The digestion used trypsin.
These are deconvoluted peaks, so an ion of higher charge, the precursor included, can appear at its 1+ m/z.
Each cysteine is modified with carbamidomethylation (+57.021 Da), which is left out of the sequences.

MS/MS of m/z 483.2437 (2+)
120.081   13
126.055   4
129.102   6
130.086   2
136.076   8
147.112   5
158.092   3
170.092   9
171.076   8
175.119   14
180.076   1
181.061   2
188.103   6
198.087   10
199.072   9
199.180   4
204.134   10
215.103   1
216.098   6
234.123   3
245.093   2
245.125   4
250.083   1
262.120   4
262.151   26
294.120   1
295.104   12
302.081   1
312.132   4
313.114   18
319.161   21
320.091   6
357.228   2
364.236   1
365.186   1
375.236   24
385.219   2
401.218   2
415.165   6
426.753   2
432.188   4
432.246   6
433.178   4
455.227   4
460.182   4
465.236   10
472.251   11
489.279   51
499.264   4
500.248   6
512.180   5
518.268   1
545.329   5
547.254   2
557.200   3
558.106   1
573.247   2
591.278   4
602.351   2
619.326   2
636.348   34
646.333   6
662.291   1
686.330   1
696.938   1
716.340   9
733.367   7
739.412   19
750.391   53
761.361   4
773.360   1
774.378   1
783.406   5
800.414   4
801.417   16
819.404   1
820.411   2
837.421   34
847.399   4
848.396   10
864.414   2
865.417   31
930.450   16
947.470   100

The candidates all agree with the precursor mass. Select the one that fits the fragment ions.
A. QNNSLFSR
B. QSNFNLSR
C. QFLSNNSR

QSNFNLSR (B).

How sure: 99%
Fragment ions:
175.119: y1 +R
262.151: y2 +S
375.236: y3 +L
489.279: y4 +N
636.348: y5 +F
750.391: y6 +N
837.421: y7 +S
216.098: b2 +QS
158.092: y1-NH3
245.125: y2-NH3
357.228: y3-H2O
472.251: y4-NH3
619.326: y5-NH3
733.367: y6-NH3
819.404: y7-H2O
198.087: b2-H2O
199.072: b2-NH3
312.132: b3-H2O
313.114: b3-NH3
460.182: b4-NH3
573.247: b5-H2O
686.330: b6-H2O
773.360: b7-H2O
188.103: a2
234.123: int(NF-CO)
262.120: int(NF)
120.081: immonium F